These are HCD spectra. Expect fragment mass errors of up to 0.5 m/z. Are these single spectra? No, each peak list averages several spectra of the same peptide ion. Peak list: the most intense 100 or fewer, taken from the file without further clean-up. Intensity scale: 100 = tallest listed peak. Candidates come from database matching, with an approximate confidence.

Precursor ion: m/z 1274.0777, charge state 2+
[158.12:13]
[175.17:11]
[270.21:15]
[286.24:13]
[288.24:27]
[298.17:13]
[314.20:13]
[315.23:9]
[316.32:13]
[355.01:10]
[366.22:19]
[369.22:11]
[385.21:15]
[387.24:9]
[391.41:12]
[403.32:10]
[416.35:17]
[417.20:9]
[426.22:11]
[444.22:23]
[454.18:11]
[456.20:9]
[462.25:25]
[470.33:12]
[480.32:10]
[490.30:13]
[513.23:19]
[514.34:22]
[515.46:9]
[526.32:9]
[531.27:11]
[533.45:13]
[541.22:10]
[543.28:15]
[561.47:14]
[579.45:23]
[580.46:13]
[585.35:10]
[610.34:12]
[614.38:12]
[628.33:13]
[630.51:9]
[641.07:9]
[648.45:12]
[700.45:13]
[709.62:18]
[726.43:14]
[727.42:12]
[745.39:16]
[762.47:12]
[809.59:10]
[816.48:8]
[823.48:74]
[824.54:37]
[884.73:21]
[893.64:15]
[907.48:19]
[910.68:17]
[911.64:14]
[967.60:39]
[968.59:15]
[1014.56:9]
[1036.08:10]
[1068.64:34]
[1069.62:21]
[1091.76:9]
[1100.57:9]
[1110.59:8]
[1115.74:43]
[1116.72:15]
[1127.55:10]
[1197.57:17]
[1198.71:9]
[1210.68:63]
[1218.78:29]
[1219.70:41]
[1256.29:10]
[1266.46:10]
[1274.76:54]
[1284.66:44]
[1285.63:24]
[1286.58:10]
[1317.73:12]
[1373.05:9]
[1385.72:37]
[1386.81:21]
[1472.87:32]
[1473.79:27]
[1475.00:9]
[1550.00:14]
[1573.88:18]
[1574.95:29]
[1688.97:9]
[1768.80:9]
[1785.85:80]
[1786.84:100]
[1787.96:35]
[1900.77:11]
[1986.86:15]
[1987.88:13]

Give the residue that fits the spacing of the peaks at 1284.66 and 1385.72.
Observed 101.06, residue mass 101.05, matched to threonine (T).

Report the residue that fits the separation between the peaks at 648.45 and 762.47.
Peak-to-peak difference 114.02; matches asparagine (N), residue mass 114.04.

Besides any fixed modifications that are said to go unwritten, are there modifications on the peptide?
No, nothing to report.

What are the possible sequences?
ASSSEVSNPDTSTSETGSPFYQLR [99%]

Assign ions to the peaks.
175.17 -> y1+, 288.24 -> y2+, 416.35 -> y3+, 579.45 -> y4+, 726.43 -> y5+, 823.48 -> y6+, 910.68 -> y7+, 967.60 -> y8+, 1068.64 -> y9+, 1197.57 -> y10+, 1284.66 -> y11+, 1385.72 -> y12+, 1472.87 -> y13+, 1573.88 -> y14+, 1688.97 -> y15+, 1785.85 -> y16+, 893.64 -> y16++, 1986.86 -> y18+, 462.25 -> b5+, 648.45 -> b7+, 762.47 -> b8+, 158.12 -> y1-NH3+, 270.21 -> y2-H2O+, 444.22 -> b5-H2O+, 543.28 -> b6-H2O+, 745.39 -> b8-NH3+, 561.47 -> y4-H2O+ or b6+, 824.54 -> y6+ 13C, 968.59 -> y8+ 13C, 1069.62 -> y9+ 13C, 1198.71 -> y10+ 13C, 1285.63 -> y11+ 13C, 1386.81 -> y12+ 13C, 1473.79 -> y13+ 13C, 1786.84 -> y16+ 13C, 1987.88 -> y18+ 13C

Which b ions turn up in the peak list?
b5, b7 and b8.

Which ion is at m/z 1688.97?
You are looking at y15+ at m/z 1688.97, which corresponds to the last 15 residues (DTSTSETGSPFYQLR), charge 1+.

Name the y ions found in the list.
y1, y2, y3, y4, y5, y6, y7, y8, y9, y10, y11, y12, y13, y14, y15, y16 and y18.